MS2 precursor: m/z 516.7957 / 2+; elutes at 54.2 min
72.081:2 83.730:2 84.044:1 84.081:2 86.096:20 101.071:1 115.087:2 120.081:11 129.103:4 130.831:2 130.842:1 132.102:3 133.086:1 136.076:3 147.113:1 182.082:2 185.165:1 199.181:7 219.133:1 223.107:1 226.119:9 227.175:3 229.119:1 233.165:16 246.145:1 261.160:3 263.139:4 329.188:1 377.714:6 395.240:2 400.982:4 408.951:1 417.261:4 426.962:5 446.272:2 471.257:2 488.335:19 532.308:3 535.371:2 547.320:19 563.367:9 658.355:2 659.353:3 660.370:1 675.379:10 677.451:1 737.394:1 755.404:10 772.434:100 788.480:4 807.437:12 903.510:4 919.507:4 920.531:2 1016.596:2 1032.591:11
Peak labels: 84.044 imm(Q-NH3), 86.096 imm(L/I), 101.071 imm(Q), 120.081 imm(F), 132.102 y1, 219.133 y2, 226.119 PQ internal, 233.165 a2, 261.160 b2, 329.188 y6-H2O²⁺, 377.714 y7-H2O²⁺, 446.272 y4, 547.320 y5, 658.355 b6, 675.379 y6, 755.404 y7-NH3, 772.434 y7, 1032.591 prec
Call: FLPQTARSL, 99%
Elemental formula: C47H77N13O13
Monoisotopic mass: 1031.5764 Da
Mass error: +0.5 ppm
Backbone bonds with an ion: 7 of 8
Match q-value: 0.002
From protein: Ubiquitin-associated and SH3 domain-containing protein A (UBASH3A, P57075)
Protein's organism: Homo sapiens
Measured neutral mass: 1031.577 Da
Residues the ladder does not order: F1-L2
Apparently also in the isolation window: LPRPVPQNL, 2+, precursor 517.31. Ions: 246.145 y2, 471.257 y4, 563.367 b5, 788.480 b7, 920.531 y8

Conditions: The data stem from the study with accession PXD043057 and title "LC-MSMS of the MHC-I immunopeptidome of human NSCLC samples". Source organism: Homo sapiens. The spectra come from peptides that were not subjected to protease digestion. MS instrument: orbitrap.